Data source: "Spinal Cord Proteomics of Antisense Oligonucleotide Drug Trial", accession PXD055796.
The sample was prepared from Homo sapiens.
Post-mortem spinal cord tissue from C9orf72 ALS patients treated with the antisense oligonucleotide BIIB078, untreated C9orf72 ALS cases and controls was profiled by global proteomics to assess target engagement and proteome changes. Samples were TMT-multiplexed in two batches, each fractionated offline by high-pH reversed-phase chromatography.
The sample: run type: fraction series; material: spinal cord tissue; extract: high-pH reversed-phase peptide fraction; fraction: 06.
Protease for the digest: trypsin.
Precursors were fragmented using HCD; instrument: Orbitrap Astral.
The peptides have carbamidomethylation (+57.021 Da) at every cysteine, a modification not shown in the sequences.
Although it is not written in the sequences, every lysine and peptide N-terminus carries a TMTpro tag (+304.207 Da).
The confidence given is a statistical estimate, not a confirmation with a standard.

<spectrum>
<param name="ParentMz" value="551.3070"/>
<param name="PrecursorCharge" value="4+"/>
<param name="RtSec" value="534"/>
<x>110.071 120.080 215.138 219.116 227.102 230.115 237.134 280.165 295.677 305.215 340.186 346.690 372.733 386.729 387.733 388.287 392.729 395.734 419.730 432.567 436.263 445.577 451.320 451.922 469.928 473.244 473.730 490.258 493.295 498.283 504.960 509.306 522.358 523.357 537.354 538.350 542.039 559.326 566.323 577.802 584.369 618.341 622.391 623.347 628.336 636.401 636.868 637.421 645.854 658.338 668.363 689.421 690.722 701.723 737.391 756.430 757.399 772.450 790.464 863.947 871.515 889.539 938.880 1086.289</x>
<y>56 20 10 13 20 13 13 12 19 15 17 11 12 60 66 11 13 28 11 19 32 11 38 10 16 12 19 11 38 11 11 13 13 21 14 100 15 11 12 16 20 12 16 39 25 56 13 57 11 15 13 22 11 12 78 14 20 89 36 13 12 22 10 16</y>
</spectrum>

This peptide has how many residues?
Residue count: 15.

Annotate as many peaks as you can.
[(451.32, "y1 +K"), (538.35, "y2 +S"), (637.42, "y3 +V"), (392.73, "y4++ +M[+15.9949]"), (509.31, "b2 +FG"), (566.32, "b3 +G"), (623.35, "b4 +G"), (737.39, "b5 +N"), (498.28, "y6-H2O++"), (340.19, "int PEL"), (120.08, "Imm-F"), (305.22, "tag ion")]

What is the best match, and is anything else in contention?
FGGGNPELLTQM[+15.9949]VSK
Confidence: 99%

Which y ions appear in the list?
y1, y2, y3 and y4.

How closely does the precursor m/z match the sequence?
Computed m/z 551.3076, giving -1.0 ppm error.

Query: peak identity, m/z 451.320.
m/z 451.320 is due to y1, that is, the last residue (K), charge 1+.

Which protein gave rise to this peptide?
Trifunctional enzyme subunit alpha, mitochondrial (HADHA, P40939), residues 611 to 625.